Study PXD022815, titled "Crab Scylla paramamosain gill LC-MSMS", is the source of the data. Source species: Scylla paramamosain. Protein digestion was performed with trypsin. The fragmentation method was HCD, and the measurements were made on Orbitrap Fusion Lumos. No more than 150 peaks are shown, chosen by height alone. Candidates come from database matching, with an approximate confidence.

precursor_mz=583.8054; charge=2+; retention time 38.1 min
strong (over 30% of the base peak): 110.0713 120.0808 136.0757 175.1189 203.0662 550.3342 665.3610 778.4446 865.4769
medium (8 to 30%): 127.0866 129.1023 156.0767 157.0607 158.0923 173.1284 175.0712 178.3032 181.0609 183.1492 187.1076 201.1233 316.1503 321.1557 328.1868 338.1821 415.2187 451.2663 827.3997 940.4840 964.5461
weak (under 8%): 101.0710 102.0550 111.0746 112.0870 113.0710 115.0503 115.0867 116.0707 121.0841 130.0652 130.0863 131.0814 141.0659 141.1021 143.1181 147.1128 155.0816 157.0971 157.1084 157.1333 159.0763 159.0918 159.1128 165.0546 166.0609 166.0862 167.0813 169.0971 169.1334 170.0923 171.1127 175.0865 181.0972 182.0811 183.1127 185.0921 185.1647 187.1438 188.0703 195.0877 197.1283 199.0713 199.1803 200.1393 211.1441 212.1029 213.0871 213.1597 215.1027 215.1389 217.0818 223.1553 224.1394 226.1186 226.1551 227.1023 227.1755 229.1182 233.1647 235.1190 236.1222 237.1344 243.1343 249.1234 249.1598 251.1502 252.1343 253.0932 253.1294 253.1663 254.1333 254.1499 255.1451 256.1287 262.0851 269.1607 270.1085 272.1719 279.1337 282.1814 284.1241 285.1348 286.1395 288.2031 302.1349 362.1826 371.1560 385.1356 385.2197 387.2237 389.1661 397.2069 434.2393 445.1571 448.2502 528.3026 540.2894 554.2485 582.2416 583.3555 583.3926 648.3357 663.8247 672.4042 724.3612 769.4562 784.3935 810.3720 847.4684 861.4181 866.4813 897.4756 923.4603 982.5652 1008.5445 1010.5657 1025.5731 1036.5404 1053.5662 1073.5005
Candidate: SDVSLDVIYR
Certainty: almost certain, 99%
Modifications: none
Formula: C51H83N13O18
Backbone bonds with an ion: 9 of 9
Protein match: EGF-like domain-containing protein (O3P69_000706, A0AAW0UVX0)
Location: 749-758
Observed mass: 1165.596 Da
Order not shown by the fragments: none
Interpreted peaks: 112.0870 immonium R-17; 136.0757 immonium Y; 157.1084 y1-18; 158.0923 y1-17; 159.1128 int(VS-28); 169.0971 int(VS-18); 173.1284 int(SL-28); 175.0712 a2; 175.1189 y1; 183.1127 int(SL-18); 185.1647 int(VI-28); 187.1076 int(VS); 201.1233 int(SL); 203.0662 b2; 213.1597 int(VI); 215.1027 int(DV); 229.1182 int(LD); 284.1241 b3-18; 302.1349 b3; 316.1503 int(SLD); 321.1557 y2-17; 328.1868 int(LDV); 338.1821 y2; 371.1560 b4-18; 389.1661 b4; 415.2187 int(DVSL); 434.2393 y3-17; 451.2663 y3; 540.2894 y9^2; 550.3342 y4; 648.3357 y5-17; 665.3610 y5; 778.4446 y6; 847.4684 y7-18; 865.4769 y7; 866.4813 y7+i; 964.5461 y8